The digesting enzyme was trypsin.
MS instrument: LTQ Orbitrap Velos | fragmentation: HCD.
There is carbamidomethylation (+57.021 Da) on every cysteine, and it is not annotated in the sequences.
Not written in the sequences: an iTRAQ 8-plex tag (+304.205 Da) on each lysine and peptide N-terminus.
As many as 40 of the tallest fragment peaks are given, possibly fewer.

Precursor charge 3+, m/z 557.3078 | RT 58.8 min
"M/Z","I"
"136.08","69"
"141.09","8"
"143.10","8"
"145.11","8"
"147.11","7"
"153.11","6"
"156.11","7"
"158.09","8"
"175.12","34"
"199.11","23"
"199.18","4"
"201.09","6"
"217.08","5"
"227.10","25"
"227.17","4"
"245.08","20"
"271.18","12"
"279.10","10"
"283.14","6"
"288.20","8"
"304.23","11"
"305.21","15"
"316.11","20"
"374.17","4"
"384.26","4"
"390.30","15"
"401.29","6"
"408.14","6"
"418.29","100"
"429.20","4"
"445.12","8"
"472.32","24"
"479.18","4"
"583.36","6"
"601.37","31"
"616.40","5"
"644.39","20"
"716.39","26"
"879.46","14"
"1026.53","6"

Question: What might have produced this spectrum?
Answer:
#1 LPEFYDEALLR (99%)

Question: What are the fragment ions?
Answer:
- 136.08: imm(Y)
- 158.09: y1-NH3
- 175.12: y1
- 199.11: int(PE-CO)
- 199.18: int(LL-CO)
- 201.09: int(EA)
- 217.08: int(DE-CO)
- 227.10: int(PE)
- 227.17: int(LL)
- 245.08: int(DE)
- 271.18: y2-NH3
- 279.10: int(YD)
- 288.20: y2
- 305.21: intact tag
- 316.11: int(DEA)
- 374.17: int(PEF)
- 384.26: y3-NH3
- 390.30: a1
- 401.29: y3
- 408.14: int(YDE)
- 418.29: b1
- 429.20: int(DEAL)
- 472.32: y4
- 479.18: int(YDEA)
- 583.36: y5-H2O
- 601.37: y5
- 616.40: a3
- 644.39: b3
- 716.39: y6
- 879.46: y7
- 1026.53: y8

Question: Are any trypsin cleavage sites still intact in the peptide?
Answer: The peptide contains none.